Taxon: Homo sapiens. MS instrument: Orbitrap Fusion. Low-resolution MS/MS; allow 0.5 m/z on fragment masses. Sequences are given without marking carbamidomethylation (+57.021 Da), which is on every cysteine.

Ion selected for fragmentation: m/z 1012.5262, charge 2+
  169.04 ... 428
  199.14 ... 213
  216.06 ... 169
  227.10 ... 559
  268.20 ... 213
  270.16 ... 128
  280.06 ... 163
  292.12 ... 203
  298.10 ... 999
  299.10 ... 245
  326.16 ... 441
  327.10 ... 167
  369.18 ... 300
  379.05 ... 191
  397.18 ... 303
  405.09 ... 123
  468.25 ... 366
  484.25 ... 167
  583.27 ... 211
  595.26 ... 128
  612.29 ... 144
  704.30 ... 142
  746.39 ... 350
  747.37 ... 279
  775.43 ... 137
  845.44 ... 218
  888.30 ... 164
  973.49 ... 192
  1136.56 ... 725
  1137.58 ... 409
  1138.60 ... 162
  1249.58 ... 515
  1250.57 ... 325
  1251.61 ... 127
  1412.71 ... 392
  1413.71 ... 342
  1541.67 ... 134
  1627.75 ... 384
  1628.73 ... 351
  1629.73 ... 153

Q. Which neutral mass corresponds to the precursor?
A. 2023.038 Da, obtained as 2 × (m/z − 1.00728).

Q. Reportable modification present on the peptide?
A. Yes, namely a heavy SILAC label on K17.

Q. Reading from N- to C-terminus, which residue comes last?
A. That is lysine (K).

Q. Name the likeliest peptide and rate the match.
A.
* APEVSQYIYQVYDSILK[Label:13C(6)15N(2)] 0.99

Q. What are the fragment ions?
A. 298.10 = b3 | 1136.56 = y9 | 1249.58 = y10 | 169.04 = b2 | 1137.58 = y9+i | 1412.71 = y11 | 1627.75 = y13 | 468.25 = y4 | 1628.73 = y13+i | 746.39 = y6 | 1413.71 = y11+i | 1250.57 = y10+i | 397.18 = b4 | 369.18 = a4 | 845.44 = y7 | 268.20 = y2 | 583.27 = y5 | 973.49 = y8 | 379.05 = b4-H2O | 484.25 = b5 | 888.30 = b8 | 280.06 = b3-H2O | 612.29 = b6 | 775.43 = b7 | 595.26 = b6-NH3 | 270.16 = a3

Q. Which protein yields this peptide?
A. AP-2 complex subunit beta (AP2B1, P63010), residues 920 to 936.

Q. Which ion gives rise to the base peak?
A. The ion observed at m/z 298.10 is b3. It represents the first 3 residues (APE), charge 1+.

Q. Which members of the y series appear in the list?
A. y2, y4, y5, y6, y7, y8, y9, y10, y11 and y13.

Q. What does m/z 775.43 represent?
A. m/z 775.43 is b7: the first 7 residues (APEVSQY), charge 1+.